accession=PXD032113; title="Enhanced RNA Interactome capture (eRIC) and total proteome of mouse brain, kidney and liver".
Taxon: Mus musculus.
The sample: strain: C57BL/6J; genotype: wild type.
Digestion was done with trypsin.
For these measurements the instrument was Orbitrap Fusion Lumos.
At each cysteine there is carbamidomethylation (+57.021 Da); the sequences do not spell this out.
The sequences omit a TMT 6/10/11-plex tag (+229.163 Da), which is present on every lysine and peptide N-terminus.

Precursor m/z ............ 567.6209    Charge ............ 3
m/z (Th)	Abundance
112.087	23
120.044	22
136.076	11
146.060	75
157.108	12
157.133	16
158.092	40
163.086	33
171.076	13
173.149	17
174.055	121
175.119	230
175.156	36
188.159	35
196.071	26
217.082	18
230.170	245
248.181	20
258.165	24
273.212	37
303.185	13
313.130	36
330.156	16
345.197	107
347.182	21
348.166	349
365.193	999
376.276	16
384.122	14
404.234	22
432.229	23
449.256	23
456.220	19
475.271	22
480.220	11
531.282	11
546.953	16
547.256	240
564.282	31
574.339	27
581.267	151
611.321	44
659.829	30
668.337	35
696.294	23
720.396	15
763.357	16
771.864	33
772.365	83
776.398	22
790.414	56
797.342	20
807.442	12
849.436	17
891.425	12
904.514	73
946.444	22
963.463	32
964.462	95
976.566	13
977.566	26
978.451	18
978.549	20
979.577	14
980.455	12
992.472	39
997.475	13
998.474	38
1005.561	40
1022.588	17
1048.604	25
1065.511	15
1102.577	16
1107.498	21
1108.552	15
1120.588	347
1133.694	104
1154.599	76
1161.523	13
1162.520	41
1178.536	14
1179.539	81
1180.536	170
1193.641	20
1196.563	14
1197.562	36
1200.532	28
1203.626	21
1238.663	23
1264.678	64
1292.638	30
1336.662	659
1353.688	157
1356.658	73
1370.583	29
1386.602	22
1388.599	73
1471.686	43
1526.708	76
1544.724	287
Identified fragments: 175.119 [y1] | 365.193 [y2] | 480.220 [y3] | 581.267 [y4] | 696.294 [y5] | 797.342 [y6] | 1154.599 [y7] | 1356.658 [y9] | 345.197 [b1] | 432.229 [b2] | 547.256 [b3] | 904.514 [b4] | 1005.561 [b5] | 1120.588 [b6] | 611.321 [b7++] | 1336.662 [b8] | 157.108 [y1-H2O] | 158.092 [y1-NH3] | 347.182 [y2-H2O] | 348.166 [y2-NH3] | 1102.577 [b6-H2O] | 1203.626 [b7-H2O] | 659.829 [b8-H2O++] | 404.234 [a2] | 977.566 [a5] | 217.082 [internal TD] | 574.339 [internal DKT] | 112.087 [imm R-NH3] | 230.170 [cleaved tag]
Suggested sequence: DSDKTDTDW[Trp->Kynurenin]R (probable)
PTMs: oxidation to kynurenine on W9 | Chemical formula: C65[13C]8H115N17[15N]2O27 | Calculated monoisotopic mass: 1699.8419 Da | Precursor error: -0.6 ppm | Intensity explained: 59% | Bonds covered: 9 of 9 | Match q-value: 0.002 | Protein's organism: Mus musculus | Measured neutral mass: 1699.841 Da | Residues the ladder does not order: none